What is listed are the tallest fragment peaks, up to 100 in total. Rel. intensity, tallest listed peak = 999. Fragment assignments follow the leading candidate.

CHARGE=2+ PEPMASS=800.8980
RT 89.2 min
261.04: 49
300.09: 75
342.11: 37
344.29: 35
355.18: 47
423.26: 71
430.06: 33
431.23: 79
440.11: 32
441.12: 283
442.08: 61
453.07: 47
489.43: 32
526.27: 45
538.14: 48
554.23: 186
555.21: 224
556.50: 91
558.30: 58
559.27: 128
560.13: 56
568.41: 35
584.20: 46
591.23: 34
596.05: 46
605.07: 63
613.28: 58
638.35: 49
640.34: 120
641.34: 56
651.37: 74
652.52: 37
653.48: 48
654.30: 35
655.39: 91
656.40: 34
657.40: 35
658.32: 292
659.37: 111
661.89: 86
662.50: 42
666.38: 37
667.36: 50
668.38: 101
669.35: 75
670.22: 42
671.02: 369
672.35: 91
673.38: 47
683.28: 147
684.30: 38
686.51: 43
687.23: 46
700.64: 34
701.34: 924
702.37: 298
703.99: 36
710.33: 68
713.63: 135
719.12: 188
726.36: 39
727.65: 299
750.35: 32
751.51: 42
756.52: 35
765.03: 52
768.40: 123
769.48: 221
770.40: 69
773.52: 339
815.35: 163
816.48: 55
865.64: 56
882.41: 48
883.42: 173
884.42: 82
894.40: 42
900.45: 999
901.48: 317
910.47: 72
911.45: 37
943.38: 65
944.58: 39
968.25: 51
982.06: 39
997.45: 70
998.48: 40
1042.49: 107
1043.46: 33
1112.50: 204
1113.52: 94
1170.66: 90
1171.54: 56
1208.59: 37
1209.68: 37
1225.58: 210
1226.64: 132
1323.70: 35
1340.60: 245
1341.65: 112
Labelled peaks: y2 +LE = 261.04 | y6 = 701.34 | y7 +N = 815.35 | y8 +Q = 943.38 | y9 +V = 1042.49 | y10 +K = 1170.66 | b3 +LDA = 300.09 | b4 +M = 431.23 | b5 +K = 559.27 | b6 +V = 658.32 | b8 +QN = 900.45 | b9 +P = 997.45 | b10 +D = 1112.50 | b11 +L = 1225.58 | b12 +D = 1340.60 | b12²⁺ = 671.02 | y6-H2O = 683.28 | b6-H2O = 640.34 | b7-H2O = 768.40 | b8-H2O = 882.41 | b8-NH3 = 883.42 | b11-NH3 = 1208.59 | b5 13C = 560.13 | b6 13C = 659.37 | y6 13C = 702.37 | y7 13C = 816.48 | b8-NH3 13C = 884.42 | b8 13C = 901.48 | y8 13C = 944.58 | b9 13C = 998.48 | y9 13C = 1043.46 | b10 13C = 1113.52 | y10 13C = 1171.54 | b11 13C = 1226.64 | b12 13C = 1341.65
Candidates, best first: {"LDAMKVQNPDLDLE": "99%"}
Mods: none
Formula: C68H113N17O25S
Theoretical neutral mass: 1599.7814 Da
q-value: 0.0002
Protein match: Fatty acid synthase subunit alpha (fas2, Q10289)
Protein's organism: Schizosaccharomyces pombe
Measured neutral mass: 1599.781 Da
Stretches of unproven order: L1-A3, L13-E14

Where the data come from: Source organism: Schizosaccharomyces pombe OY26. Sample conditions: strain: oy26; material: whole cell lysate; extract: in-gel digest with GluC. Proteolysis was carried out with Glu-C. The instrument in this experiment was LTQ Orbitrap Elite; ions were fragmented by CID. The fragment scans are low resolution (about ±0.5 m/z).